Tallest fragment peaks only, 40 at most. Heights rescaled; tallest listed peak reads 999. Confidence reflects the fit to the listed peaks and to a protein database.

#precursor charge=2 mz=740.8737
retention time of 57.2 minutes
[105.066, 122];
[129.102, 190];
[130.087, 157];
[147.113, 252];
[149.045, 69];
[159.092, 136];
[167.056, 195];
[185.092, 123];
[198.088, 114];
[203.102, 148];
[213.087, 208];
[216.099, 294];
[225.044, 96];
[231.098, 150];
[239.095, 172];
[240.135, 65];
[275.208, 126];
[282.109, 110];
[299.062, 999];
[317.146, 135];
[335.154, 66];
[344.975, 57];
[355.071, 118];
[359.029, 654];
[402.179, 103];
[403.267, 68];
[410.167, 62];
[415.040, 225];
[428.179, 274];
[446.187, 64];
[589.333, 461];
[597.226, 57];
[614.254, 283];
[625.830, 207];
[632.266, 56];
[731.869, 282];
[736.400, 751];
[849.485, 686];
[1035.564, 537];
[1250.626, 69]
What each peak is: 147.113 (y1+); 275.208 (y2+); 403.267 (y3+); 589.333 (y5+); 736.400 (y6+); 849.485 (y7+); 1035.564 (y8+); 625.830 (y10++); 231.098 (b2+); 446.187 (b4+); 632.266 (b5+); 129.102 (y1-H2O+); 130.087 (y1-NH3+); 213.087 (b2-H2O+); 428.179 (b4-H2O+); 614.254 (b5-H2O+); 203.102 (a2+); 731.869 (p-H2O++); 198.088 (internal SQ-H2O); 216.099 (internal SQ); 317.146 (internal TSQ); 402.179 (internal SQW); 159.092 (W immonium)
Candidate: ETSQWLFGEQKK, almost certain, 99%
Modifications: none; Error: -2.0 ppm; Share of listed intensity explained: 64%; Bond coverage: 8 of 11; Protein match: Hemogen (HEMGN, Q9BXL5); Location: 51-62; Measured neutral mass: 1479.733 Da; Residues whose order the peaks leave open: E1-T2, S3-Q4, G8-E9

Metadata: The sample under study is from Homo sapiens. Recorded for this sample: material: cord blood-derived erythroid cells; fraction: SCX fraction 3; method: Q Exactive, label-free. Protein digestion was performed with trypsin. Fragmentation was done with HCD.